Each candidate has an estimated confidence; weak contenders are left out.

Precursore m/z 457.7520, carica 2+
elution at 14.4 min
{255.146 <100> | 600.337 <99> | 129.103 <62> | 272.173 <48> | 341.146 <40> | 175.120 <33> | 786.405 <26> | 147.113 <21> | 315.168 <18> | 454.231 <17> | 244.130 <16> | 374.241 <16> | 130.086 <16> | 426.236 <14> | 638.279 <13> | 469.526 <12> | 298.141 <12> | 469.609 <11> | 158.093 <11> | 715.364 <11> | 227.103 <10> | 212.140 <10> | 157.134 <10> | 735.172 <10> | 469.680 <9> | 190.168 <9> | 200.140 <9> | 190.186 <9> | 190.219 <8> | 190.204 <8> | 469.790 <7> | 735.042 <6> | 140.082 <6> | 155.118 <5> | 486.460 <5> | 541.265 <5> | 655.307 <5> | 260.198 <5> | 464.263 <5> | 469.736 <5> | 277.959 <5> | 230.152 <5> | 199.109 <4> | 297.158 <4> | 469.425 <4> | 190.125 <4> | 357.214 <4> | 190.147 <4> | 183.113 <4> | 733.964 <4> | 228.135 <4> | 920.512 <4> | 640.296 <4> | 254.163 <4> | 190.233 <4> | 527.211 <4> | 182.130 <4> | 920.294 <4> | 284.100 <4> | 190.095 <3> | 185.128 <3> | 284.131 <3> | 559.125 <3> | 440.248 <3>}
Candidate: KADPENIK
Estimated confidence: near certain
Formula: C39H67N11O14; Monoisotopic mass: 913.4869 Da; Precursor mass error: +2.8 ppm; Explained intensity: 47%; Bonds covered: 6 of 7; Protein match: Telomere-associated protein RIF1 (RIF1, Q5UIP0); Protein positions: 1505-1512; Organism: Homo sapiens; Measured neutral mass: 913.489 Da
Peak assignments: y5 = 600.34; y1-H2O = 129.10; internal PEN = 341.15; y7 = 786.41; y1 = 147.11; b3 = 315.17; internal PENI = 454.23; y3 = 374.24; y1-NH3 = 130.09; b6-NH3 = 638.28; b3-NH3 = 298.14; y6 = 715.36; b2 = 200.14; b5 = 541.27; b6 = 655.31; y2 = 260.20; b3-H2O = 297.16; y3-NH3 = 357.21; b2-NH3 = 183.11; b2-H2O = 182.13

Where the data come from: This one is from Homo sapiens. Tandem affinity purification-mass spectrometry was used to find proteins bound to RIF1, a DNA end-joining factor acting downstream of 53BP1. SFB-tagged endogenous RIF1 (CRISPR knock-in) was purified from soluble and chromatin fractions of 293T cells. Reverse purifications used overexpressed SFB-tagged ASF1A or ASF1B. The sample: strain: HEK293T; material: cells; genotype: SFB tag knock-in at endogenous RIF1 N-terminus; treatment: bait: SFB-RIF1; extract: chromatin fraction, tandem affinity purification. Protein cleavage by trypsin. How were the spectra acquired? On Q Exactive HF, using HCD.